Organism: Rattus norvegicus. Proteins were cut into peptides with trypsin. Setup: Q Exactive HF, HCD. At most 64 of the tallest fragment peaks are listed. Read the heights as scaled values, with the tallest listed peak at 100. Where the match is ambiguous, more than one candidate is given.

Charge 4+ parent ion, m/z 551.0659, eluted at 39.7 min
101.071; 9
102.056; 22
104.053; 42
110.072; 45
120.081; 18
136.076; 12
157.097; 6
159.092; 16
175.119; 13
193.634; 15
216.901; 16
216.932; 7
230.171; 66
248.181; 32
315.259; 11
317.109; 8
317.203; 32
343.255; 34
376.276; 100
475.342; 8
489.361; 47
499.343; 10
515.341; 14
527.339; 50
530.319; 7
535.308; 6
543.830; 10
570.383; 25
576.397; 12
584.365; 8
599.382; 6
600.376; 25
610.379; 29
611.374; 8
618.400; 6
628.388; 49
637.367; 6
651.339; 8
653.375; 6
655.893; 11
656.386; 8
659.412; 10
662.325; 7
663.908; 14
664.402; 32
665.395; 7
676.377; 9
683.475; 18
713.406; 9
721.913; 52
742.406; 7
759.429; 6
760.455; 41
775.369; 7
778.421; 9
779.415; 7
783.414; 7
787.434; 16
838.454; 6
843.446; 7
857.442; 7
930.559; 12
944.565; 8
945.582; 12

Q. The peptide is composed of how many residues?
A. Length: 15 residues.

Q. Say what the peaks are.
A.
y1 376.276
y2 489.361
y3 618.400
y7++ 543.830
y8++ 600.376
y9++ 664.402
y10++ 721.913
y11++ 787.434
b1 317.203
b3 527.339
b4 628.388
b5 759.429
y9-NH3++ 655.893
y10-NH3++ 713.406
y11-H2O++ 778.421
b4-H2O 610.379
b12-H2O++ 783.414
a3 499.343
imm. Q 101.071
imm. E 102.056
imm. M 104.053
cleaved tag 230.171

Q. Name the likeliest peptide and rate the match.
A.
1. [+229.1629]-SPLTMDQIRPNTELK[+229.1629]	99%

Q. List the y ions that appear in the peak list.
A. y1, y2, y3, y7, y8, y9, y10 and y11.

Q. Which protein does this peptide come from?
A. Ubiquitin conjugation factor E4 A (Ube4a, Q6P7A2), residues 1034 to 1048.

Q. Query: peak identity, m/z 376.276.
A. m/z 376.276 = y1; the last residue (K), charge 1+.

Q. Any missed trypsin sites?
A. Zero missed sites.